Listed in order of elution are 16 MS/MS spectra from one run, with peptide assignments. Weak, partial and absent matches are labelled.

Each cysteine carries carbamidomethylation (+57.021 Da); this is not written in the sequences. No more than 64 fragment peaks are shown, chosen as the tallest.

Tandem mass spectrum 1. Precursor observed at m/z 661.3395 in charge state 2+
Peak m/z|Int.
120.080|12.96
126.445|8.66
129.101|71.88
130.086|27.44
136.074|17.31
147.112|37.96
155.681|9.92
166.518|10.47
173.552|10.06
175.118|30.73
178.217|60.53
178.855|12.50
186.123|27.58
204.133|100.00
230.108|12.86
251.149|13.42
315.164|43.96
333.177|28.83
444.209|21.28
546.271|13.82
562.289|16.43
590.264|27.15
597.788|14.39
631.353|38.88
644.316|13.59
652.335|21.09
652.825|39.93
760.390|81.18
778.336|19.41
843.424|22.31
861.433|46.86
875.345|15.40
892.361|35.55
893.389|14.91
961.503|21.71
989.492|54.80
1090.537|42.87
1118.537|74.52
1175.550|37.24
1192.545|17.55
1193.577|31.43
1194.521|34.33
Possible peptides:
1. FREVVETQEGK, 99%
Peak labels: y1 at 147.112 | y2 at 204.133 | y3 at 333.177 | y5 at 562.289 | b5 at 631.353 | b6 at 760.390 | b7 at 861.433 | b8 at 989.492 | b9 at 1118.537 | b10 at 1175.550 | y1-H2O at 129.101 | y1-NH3 at 130.086 | y2-H2O at 186.123 | y3-H2O at 315.164 | y4-NH3 at 444.209 | b7-H2O at 843.424 | a8 at 961.503 | a9 at 1090.537 | precursor-H2O²⁺ at 652.335 | precursor-NH3²⁺ at 652.825 | imm. F at 120.080

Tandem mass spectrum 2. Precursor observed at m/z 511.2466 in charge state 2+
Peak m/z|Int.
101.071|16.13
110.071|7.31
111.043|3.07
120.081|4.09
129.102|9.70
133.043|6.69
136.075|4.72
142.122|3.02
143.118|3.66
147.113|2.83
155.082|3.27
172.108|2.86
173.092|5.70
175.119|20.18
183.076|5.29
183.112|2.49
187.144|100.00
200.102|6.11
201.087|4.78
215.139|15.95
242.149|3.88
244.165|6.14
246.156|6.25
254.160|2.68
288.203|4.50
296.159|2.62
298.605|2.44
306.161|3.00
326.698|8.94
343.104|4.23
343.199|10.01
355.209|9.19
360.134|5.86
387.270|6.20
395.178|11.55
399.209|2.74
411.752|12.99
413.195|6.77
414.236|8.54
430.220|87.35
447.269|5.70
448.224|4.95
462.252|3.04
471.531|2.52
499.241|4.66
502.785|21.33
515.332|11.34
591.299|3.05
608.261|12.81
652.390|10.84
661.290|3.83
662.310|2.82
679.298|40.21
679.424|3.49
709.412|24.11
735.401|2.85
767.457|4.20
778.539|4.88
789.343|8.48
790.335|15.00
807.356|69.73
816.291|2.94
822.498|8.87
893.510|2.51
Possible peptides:
1. TLQACW[+15.9949]AR, 90%
Peak labels: y1 at 175.119 | y2 at 246.156 | y4 at 608.261 | y5 at 679.298 | y6 at 807.356 | b2 at 215.139 | b3 at 343.199 | b4 at 414.236 | y3-H2O at 430.220 | y6-NH3 at 790.335 | a2 at 187.144 | internal QA-CO at 172.108 | internal QA at 200.102 | internal LQ at 242.149 | internal QAC at 360.134 | imm. Q at 101.071 | imm. C(cam) at 133.043

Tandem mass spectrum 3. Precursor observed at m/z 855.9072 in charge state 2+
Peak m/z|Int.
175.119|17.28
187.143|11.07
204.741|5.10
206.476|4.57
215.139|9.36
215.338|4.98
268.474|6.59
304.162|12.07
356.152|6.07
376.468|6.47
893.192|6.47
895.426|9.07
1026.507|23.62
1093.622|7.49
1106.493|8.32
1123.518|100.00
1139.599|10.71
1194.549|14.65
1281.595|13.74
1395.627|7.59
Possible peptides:
1. TLTNSAPMTQSFQER, 99%
Peak labels: y1 at 175.119 | y2 at 304.162 | y7 at 895.426 | y9 at 1123.518 | y10 at 1194.549 | y11 at 1281.595 | y12 at 1395.627 | b2 at 215.139 | y9-NH3 at 1106.493 | a2 at 187.143

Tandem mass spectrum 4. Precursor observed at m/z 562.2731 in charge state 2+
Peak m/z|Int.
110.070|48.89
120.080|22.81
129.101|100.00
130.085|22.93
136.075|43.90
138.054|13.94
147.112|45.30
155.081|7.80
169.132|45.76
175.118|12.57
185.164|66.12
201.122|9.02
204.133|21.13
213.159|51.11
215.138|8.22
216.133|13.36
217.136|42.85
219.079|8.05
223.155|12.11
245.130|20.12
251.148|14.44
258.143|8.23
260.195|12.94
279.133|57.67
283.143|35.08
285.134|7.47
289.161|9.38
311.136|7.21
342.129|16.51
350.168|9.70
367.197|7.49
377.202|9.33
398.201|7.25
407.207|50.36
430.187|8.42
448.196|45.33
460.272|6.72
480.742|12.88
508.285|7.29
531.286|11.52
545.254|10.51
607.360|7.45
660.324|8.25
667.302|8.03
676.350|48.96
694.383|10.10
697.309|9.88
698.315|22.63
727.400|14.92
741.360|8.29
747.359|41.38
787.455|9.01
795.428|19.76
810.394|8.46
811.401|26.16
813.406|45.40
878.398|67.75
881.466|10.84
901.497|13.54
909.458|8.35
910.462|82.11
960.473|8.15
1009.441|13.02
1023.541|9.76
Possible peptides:
1. YFHIGETEK, 98%
Peak labels: y1 at 147.112 | y3 at 377.202 | y6 at 676.350 | y7 at 813.406 | y7²⁺ at 407.207 | y8 at 960.473 | y8²⁺ at 480.742 | b2 at 311.136 | b3 at 448.196 | y1-H2O at 129.101 | y1-NH3 at 130.085 | y2-H2O at 258.143 | y5-H2O at 545.254 | y7-H2O²⁺ at 398.201 | b3-H2O at 430.187 | a2 at 283.143 | imm. H at 110.070 | imm. F at 120.080 | imm. Y at 136.075

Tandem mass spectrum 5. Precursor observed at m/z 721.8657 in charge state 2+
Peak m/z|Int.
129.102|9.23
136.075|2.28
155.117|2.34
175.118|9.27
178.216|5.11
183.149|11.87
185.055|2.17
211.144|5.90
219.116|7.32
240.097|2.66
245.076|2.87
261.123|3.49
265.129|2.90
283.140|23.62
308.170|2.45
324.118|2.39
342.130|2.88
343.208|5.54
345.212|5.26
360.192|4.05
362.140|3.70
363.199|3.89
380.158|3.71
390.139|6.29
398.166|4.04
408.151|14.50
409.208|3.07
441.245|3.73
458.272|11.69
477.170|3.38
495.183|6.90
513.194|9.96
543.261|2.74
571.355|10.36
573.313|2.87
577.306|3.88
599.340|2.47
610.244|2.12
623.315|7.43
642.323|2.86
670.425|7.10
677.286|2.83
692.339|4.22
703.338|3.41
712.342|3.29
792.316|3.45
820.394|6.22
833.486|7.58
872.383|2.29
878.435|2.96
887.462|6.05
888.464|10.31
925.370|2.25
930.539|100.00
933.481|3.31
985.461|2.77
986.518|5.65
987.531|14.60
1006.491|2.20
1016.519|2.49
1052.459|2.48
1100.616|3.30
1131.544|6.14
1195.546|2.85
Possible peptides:
1. DDN[-17.0265]GKPYVLPSVR, 70%
2. none of these, 30%
Peak labels: y1 at 175.118 | y4 at 458.272 | y5 at 571.355 | y6 at 670.425 | y7 at 833.486 | y8 at 930.539 | b5 at 513.194 | b6 at 610.244 | b8 at 872.383 | b9 at 985.461 | y3-H2O at 343.208 | y4-NH3 at 441.245 | b5-H2O at 495.183 | internal LP-CO at 183.149 | internal LP at 211.144 | internal PY at 261.123 | internal N[-17.0265]GK at 283.140 | internal PYV at 360.192 | internal DN[-17.0265]GK at 398.166 | imm. Y at 136.075

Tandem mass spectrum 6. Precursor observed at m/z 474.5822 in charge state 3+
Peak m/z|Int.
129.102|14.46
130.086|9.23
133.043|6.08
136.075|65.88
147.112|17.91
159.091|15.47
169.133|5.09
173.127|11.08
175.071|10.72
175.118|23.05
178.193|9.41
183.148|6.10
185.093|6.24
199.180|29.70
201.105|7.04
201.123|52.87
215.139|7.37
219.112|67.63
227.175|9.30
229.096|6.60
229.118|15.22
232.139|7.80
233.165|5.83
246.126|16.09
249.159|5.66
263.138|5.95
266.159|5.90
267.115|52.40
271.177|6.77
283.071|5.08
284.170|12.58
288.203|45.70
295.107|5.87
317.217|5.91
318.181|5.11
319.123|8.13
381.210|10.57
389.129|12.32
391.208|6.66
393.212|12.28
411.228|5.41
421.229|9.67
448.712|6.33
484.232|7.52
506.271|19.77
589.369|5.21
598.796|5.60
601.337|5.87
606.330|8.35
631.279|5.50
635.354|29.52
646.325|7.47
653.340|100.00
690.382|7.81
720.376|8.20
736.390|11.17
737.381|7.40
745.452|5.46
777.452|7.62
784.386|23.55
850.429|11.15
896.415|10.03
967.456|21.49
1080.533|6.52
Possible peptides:
1. LLDIACW[+15.9949]IHHK, 75%
2. none of these, 25%
Peak labels: y1 at 147.112 | y2 at 284.170 | y3 at 421.229 | y5 at 736.390 | y6 at 896.415 | y6²⁺ at 448.712 | y7 at 967.456 | y7²⁺ at 484.232 | y8 at 1080.533 | b2 at 227.175 | y1-H2O at 129.102 | y1-NH3 at 130.086 | y2-H2O at 266.159 | a2 at 199.180 | imm. C(cam) at 133.043 | imm. W at 159.091

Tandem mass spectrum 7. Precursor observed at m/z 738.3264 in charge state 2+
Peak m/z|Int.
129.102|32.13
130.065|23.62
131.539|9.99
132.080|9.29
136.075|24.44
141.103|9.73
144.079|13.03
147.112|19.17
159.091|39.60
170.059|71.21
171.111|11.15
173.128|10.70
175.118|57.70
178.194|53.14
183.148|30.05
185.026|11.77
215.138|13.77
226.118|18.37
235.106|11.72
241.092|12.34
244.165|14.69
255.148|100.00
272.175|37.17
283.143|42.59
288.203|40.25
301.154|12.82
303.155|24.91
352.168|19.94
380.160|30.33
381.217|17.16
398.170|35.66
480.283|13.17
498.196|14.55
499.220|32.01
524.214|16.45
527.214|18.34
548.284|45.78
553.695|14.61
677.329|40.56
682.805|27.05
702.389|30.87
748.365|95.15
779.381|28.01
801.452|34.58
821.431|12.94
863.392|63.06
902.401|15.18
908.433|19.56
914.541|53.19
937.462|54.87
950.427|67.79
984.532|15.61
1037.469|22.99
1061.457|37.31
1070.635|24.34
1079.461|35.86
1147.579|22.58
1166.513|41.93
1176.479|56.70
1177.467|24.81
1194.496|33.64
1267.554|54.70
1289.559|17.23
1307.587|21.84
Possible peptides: unknown

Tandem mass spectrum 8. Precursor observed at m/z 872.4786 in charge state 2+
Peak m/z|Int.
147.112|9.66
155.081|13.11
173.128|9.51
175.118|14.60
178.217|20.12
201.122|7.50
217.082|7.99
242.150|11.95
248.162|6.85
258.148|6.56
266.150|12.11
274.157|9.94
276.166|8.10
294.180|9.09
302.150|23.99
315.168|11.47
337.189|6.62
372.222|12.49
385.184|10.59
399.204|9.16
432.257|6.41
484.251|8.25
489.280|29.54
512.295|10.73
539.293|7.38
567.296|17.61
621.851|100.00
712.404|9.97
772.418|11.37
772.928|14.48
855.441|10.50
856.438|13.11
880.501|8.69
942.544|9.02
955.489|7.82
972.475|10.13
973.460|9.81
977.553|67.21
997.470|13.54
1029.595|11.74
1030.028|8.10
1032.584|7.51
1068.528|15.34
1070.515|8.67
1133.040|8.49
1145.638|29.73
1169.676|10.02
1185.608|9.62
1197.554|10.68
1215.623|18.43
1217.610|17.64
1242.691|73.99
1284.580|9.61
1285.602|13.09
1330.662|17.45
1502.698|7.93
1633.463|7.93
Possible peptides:
1. TVPGFPPAPPAPGAAQIR, 90%
Peak labels: y1 at 175.118 | y7 at 712.404 | y9 at 880.501 | y10 at 977.553 | y10²⁺ at 489.280 | y12 at 1145.638 | y13 at 1242.691 | y13²⁺ at 621.851 | y16²⁺ at 772.418 | b2 at 201.122 | b4-H2O at 337.189 | b5-H2O at 484.251 | a2 at 173.128 | internal PG at 155.081 | internal QI at 242.150 | internal PPA at 266.150 | internal PGF at 302.150 | internal PGFP at 399.204

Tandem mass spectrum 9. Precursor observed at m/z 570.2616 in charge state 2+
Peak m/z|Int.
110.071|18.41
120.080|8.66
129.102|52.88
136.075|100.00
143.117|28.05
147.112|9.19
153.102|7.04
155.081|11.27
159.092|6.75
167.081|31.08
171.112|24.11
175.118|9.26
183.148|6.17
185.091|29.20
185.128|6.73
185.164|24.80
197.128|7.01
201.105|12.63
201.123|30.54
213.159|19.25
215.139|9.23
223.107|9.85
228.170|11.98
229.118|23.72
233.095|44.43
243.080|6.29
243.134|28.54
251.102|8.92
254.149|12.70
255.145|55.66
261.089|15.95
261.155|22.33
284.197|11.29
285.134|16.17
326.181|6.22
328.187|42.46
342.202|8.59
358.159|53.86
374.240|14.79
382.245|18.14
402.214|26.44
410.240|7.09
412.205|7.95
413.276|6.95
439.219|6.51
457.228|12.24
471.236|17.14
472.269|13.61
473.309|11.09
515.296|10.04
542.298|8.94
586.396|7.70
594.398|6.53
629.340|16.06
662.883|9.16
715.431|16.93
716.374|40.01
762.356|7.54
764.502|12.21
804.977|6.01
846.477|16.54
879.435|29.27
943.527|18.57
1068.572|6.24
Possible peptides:
1. EMYSNIFHV, 99%
Peak labels: y2 at 255.145 | y3 at 402.214 | y4 at 515.296 | y5 at 629.340 | y6 at 716.374 | y7 at 879.435 | b2 at 261.089 | b2-H2O at 243.080 | a2 at 233.095 | imm. H at 110.071 | imm. F at 120.080 | imm. Y at 136.075

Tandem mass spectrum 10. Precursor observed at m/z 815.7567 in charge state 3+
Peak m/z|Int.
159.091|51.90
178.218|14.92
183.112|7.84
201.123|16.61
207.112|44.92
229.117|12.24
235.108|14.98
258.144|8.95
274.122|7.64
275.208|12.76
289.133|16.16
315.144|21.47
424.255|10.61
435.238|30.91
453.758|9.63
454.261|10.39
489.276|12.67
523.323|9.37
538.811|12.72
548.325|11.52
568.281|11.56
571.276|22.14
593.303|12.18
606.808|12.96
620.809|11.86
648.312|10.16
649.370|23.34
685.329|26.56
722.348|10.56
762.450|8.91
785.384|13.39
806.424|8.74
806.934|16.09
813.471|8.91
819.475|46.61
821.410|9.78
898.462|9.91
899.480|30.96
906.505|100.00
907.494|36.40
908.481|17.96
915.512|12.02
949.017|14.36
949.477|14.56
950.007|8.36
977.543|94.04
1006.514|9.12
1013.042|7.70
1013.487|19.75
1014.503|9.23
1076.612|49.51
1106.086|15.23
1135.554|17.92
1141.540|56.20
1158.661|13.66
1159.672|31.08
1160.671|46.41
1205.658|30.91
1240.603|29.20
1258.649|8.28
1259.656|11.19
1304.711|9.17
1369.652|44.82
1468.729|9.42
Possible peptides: unassigned

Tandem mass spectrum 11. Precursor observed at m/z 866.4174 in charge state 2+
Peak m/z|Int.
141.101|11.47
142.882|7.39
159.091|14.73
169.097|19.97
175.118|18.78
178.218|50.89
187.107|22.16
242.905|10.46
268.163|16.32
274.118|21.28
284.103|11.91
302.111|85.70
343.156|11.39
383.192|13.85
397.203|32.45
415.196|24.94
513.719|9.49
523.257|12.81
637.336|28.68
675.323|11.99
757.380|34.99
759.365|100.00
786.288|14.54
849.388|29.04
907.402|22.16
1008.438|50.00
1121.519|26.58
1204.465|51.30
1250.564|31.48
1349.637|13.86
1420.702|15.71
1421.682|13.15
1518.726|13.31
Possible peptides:
1. DVPAVEITHTFW[+31.9898]ER, 85%
2. none of these, 15%
Peak labels: y1 at 175.118 | y6 at 907.402 | y7 at 1008.438 | y8 at 1121.519 | y9 at 1250.564 | y10 at 1349.637 | y10²⁺ at 675.323 | y11 at 1420.702 | y12²⁺ at 759.365 | b4 at 383.192 | b10-H2O²⁺ at 523.257 | a2 at 187.107 | internal PA-CO at 141.101 | internal PA at 169.097 | internal VPA at 268.163 | internal PAVE at 397.203 | imm. W at 159.091

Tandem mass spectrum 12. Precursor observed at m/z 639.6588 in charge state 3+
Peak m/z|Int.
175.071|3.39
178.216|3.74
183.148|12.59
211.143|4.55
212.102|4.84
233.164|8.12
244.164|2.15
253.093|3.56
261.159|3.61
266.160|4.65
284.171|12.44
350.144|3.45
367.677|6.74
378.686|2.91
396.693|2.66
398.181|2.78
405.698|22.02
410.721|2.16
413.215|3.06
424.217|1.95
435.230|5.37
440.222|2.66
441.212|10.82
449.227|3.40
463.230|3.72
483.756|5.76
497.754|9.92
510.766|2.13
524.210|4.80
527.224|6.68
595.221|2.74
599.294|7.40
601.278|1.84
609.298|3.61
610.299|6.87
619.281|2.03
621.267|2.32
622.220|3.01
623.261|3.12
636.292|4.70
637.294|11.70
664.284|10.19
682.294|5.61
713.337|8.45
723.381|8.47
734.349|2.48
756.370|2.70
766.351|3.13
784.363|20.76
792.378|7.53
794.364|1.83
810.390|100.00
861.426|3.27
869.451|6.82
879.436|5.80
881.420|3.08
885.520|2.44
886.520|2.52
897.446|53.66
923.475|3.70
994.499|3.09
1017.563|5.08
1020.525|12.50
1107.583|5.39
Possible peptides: no confident match

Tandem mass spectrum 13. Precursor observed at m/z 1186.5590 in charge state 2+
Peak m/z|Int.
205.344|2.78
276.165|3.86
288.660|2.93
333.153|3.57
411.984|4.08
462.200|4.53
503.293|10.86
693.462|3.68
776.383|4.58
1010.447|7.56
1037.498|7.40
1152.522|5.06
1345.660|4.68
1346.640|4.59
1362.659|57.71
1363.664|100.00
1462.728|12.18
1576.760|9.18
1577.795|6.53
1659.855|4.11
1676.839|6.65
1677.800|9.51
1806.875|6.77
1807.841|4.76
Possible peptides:
1. YAFGQETNVPLN[+0.9840]NFSADQVTR, 90%
Peak labels: y2 at 276.165 | y4 at 503.293 | y7 at 776.383 | y9 at 1037.498 | y10 at 1152.522 | y12 at 1362.659 | y15 at 1676.839 | b9 at 1010.447 | internal FGQ at 333.153

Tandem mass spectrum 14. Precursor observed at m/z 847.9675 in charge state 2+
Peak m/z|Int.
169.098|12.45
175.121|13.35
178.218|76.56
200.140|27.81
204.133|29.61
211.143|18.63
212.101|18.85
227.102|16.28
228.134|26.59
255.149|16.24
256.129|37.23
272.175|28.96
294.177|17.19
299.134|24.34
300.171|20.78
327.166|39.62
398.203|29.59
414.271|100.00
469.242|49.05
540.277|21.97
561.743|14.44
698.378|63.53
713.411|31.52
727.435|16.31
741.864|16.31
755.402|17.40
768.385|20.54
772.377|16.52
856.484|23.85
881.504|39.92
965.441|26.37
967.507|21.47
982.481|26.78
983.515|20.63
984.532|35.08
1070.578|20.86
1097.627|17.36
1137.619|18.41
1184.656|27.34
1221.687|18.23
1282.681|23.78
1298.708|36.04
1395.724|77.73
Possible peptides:
1. VSLPNSLQEVVDPLGK, 99%
Peak labels: y2 at 204.133 | y4 at 414.271 | y7 at 727.435 | y8 at 856.484 | y9 at 984.532 | y10 at 1097.627 | y11 at 1184.656 | y12 at 1298.708 | y13 at 1395.724 | y13²⁺ at 698.378 | y9-NH3 at 967.507 | b2-H2O at 169.098 | internal PNS at 299.134 | internal PNSLQ at 540.277

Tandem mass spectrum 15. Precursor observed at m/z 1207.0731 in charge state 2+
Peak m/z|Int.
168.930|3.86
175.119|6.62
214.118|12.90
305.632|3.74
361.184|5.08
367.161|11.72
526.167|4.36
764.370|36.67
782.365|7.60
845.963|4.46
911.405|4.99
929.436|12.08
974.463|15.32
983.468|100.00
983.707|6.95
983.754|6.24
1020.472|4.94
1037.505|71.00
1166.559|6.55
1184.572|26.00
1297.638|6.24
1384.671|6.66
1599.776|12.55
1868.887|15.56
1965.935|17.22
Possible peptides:
1. VNFSPPGDTNSLFP[+15.9949]GTWYLER, 45%
2. VNFSPPGDTNSLFPGTW[+15.9949]YLER, 20%
3. none of these, 35%
Peak labels (best match): y1 at 175.119 | y8 at 1037.505 | y9 at 1184.572 | y10 at 1297.638 | y11 at 1384.671 | y13 at 1599.776 | y16 at 1868.887 | y17 at 1965.935 | y17²⁺ at 983.468 | b2 at 214.118 | b3 at 361.184 | y8-NH3 at 1020.472 | y9-H2O at 1166.559 | y17-H2O²⁺ at 974.463 | internal PPGD at 367.161

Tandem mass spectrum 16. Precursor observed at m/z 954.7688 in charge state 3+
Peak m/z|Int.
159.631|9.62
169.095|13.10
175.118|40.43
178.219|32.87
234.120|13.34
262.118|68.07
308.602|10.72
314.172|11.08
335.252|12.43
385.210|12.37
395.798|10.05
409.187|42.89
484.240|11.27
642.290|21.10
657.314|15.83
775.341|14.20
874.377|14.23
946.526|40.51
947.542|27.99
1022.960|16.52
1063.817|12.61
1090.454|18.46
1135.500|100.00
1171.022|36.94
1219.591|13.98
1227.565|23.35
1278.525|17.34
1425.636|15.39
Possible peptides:
1. FNFLAPELPAVSEFSTSETMGHSADR + a sodium ion in place of a proton (+21.982 Da) (site open), 40%
2. none of these, 60%
Peak labels: y1 at 175.118 | y6 at 642.290 | y8 at 874.377 | y10 at 1090.454 | y12 at 1278.525 | y21²⁺ at 1135.500 | y22²⁺ at 1171.022 | y23²⁺ at 1227.565 | b2 at 262.118 | b3 at 409.187 | a2 at 234.120 | internal AP at 169.095 | internal PAVSE at 484.240

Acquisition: Sample species: Homo sapiens. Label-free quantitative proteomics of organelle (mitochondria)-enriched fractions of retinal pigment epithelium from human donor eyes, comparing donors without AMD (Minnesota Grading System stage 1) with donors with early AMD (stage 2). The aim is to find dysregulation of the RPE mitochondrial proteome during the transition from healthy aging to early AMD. Conditions of this sample: material: retinal pigment epithelium, organelle-enriched fraction; clinical group: early AMD (Minnesota Grading System stage 2). The protease here was trypsin. MS instrument: Orbitrap Fusion Lumos.